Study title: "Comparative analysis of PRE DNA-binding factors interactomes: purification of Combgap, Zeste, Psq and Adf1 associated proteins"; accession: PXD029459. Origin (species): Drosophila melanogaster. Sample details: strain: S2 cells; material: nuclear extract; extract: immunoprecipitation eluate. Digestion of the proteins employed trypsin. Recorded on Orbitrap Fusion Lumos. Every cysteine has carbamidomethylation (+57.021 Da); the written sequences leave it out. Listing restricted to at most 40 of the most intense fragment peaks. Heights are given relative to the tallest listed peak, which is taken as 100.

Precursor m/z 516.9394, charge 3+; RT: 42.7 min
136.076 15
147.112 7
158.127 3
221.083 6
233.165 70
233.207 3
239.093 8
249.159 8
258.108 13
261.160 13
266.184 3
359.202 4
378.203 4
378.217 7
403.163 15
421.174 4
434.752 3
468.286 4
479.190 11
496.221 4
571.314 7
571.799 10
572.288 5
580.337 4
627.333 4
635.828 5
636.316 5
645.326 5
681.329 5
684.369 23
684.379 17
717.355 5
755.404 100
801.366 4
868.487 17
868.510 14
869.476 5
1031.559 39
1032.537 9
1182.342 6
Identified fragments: 136.076 immonium Y; 147.112 y1; 233.165 a2; 258.108 int. EQ; 261.160 b2; 378.203 y7++; 403.163 int. EQY-H2O; 421.174 int. EQY; 434.752 y8++; 468.286 y4; 571.314 y10-H2O++; 571.799 y10-NH3++; 635.828 y11-H2O++; 636.316 b11-H2O++; 681.329 b5; 684.369 y6; 755.404 y7; 868.487 y8; 1031.559 y9
Match: FIEQYIASEHALK
Reliability: 99%
Mods: none
Molecular formula: C72H109N17O21
Calculated mass: 1547.7984 Da
Backbone bonds with an ion: 7 of 12
Precursor neutral mass: 1547.796 Da
Stretches of unproven order: F1-I2, E3-Q4, S8-E9, H10-L12